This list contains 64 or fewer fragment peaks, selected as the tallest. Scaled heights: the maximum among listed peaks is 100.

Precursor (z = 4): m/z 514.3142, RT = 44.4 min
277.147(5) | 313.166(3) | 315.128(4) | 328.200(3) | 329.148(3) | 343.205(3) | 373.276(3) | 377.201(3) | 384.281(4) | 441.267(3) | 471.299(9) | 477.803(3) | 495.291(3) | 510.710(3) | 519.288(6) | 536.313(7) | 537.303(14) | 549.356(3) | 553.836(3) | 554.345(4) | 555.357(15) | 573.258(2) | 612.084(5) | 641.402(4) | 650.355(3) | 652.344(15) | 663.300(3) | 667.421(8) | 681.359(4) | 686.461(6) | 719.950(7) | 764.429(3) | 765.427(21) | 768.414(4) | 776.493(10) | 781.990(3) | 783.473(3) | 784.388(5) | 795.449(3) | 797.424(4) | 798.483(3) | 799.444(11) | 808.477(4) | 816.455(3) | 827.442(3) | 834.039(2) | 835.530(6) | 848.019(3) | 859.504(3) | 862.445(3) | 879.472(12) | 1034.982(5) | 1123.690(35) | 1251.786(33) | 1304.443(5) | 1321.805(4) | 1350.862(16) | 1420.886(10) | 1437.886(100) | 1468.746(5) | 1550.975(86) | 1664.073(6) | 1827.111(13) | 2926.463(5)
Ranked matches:
1) NLYIISVKGIKGRLNRLP - 0.90
Modifications: none | Elemental formula: C94H164N28O23 | Precursor error: -12.0 ppm | Bonds covered: 7 of 17 | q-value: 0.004 | Protein match: Large ribosomal subunit protein uL14 (RPL23, P62829) | Stretches of unproven order: N1-L2, G9-P18
Assignments:
277.147(5) = none | 313.166(3) = none | 315.128(4) = none | 328.200(3) = none | 329.148(3) = none | 343.205(3) = none | 373.276(3) = none | 377.201(3) = none | 384.281(4) = none | 441.267(3) = none | 471.299(9) = none | 477.803(3) = none | 495.291(3) = none | 510.710(3) = none | 519.288(6) = none | 536.313(7) = none | 537.303(14) = none | 549.356(3) = none | 553.836(3) = y10-NH3 2+ | 554.345(4) = none | 555.357(15) = y15 3+ | 573.258(2) = none | 612.084(5) = none | 641.402(4) = none | 650.355(3) = none | 652.344(15) = none | 663.300(3) = none | 667.421(8) = y12-NH3 2+ | 681.359(4) = none | 686.461(6) = none | 719.950(7) = none | 764.429(3) = none | 765.427(21) = none | 768.414(4) = none | 776.493(10) = none | 781.990(3) = none | 783.473(3) = none | 784.388(5) = none | 795.449(3) = none | 797.424(4) = none | 798.483(3) = none | 799.444(11) = none | 808.477(4) = y7-NH3 | 816.455(3) = none | 827.442(3) = none | 834.039(2) = none | 835.530(6) = none | 848.019(3) = none | 859.504(3) = none | 862.445(3) = none | 879.472(12) = none | 1034.982(5) = none | 1123.690(35) = y10 | 1251.786(33) = y11 | 1304.443(5) = none | 1321.805(4) = none | 1350.862(16) = y12 | 1420.886(10) = y13-NH3 | 1437.886(100) = y13 | 1468.746(5) = none | 1550.975(86) = y14 | 1664.073(6) = y15 | 1827.111(13) = y16 | 2926.463(5) = none

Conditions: The sample comes from Homo sapiens. Sample details: material: pleural effusion cells; clinical group: epithelioid malignant pleural mesothelioma; extract: HLA class I peptides (W6/32 immunoprecipitation). No enzymatic digestion preceded the measurement of these peptides. MS/MS acquired on Bruker Daltonics timsTOF series.